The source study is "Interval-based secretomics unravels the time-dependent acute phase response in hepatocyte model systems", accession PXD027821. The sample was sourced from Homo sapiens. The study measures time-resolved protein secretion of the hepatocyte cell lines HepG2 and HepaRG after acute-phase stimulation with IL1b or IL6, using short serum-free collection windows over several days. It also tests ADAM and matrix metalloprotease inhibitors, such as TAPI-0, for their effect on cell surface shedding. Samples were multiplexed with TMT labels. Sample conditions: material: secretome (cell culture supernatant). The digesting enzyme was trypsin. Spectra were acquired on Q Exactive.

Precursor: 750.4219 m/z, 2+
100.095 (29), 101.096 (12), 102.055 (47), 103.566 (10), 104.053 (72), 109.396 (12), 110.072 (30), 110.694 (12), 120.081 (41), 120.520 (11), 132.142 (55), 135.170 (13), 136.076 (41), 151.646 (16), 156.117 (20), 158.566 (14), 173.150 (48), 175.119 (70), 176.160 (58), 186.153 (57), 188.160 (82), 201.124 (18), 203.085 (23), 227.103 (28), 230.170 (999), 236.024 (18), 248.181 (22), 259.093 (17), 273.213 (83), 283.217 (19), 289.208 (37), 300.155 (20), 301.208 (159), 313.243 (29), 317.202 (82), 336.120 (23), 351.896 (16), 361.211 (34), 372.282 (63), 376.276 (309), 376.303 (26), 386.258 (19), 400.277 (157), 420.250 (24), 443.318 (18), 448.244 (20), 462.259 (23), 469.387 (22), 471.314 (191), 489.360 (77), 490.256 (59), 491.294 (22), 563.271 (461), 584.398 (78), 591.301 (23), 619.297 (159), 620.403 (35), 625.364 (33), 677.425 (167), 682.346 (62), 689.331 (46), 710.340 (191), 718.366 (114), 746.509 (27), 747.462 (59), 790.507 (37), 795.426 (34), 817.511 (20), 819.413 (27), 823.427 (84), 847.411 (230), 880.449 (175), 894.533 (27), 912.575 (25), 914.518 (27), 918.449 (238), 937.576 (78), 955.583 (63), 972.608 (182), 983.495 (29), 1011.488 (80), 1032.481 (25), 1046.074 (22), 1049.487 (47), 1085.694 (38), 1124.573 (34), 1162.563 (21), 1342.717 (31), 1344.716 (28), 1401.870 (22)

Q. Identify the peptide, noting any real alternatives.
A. (+229.16)-SMDFIGMIK(+229.16)
Confidence: secure, 99%
Not ruled out: -

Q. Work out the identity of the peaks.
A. 376.276 y1 +K(+229.16); 489.360 y2 +I; 620.403 y3 +M; 677.425 y4 +G; 790.507 y5 +I; 937.576 y6 +F; 317.202 b1 +(+229.16)-S; 448.244 b2 +M; 563.271 b3 +D; 710.340 b4 +F; 823.427 b5 +I; 880.449 b6 +G; 1011.488 b7 +M; 1124.573 b8 +I; 289.208 a1; 420.250 a2; 682.346 a4; 795.426 a5; 983.495 a7; 104.053 imm M; 120.081 imm F; 230.170 tag ion

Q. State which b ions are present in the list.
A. b1, b2, b3, b4, b5, b6, b7 and b8.

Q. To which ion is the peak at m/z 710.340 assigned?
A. The peak at m/z 710.340 comes from b4, that is, the first 4 residues (SMDF), charge 1+.

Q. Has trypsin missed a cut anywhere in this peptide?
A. Zero.